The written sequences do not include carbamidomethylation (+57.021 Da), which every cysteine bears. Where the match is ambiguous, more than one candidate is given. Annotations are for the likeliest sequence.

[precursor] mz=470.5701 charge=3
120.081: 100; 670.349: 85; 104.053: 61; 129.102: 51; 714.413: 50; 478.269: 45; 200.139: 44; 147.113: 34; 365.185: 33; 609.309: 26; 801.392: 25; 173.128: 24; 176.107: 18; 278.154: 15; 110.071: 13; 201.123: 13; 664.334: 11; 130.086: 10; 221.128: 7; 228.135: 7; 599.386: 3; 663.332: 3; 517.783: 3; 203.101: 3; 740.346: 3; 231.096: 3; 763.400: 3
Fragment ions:
104.053	imm M
129.102	y(1)-H2O
130.086	y(1)-NH3
147.113	y(1)
173.128	internal-LS-CO
201.123	internal-LS
278.154	y(2)
365.185	y(3)
478.269	y(4)
609.309	y(5)
670.349	b(6)
740.346	y(6)
801.392	b(7)
Match: LRVEGDMMLSMK
Reliability: 99%
Mods: none
Formula: C58H104N16O18S3
Calculated mass: 1408.6877 Da
Matched intensity: 61%
Bond coverage: 6 of 11
Precursor neutral mass: 1408.688 Da
Order taken from the database: L1-D6

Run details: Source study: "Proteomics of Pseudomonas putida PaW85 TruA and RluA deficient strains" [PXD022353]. Derived from Pseudomonas putida KT2440. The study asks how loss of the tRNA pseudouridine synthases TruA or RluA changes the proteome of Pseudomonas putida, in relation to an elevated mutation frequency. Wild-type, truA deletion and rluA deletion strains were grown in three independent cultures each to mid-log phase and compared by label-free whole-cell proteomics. Conditions of this sample: strain: PaW85 (KT2440 isogenic); material: whole cells; genotype: wild type; medium: M9 glucose + casamino acids; time: mid-log phase. Digestion protease: trypsin. Recorded on LTQ Orbitrap XL.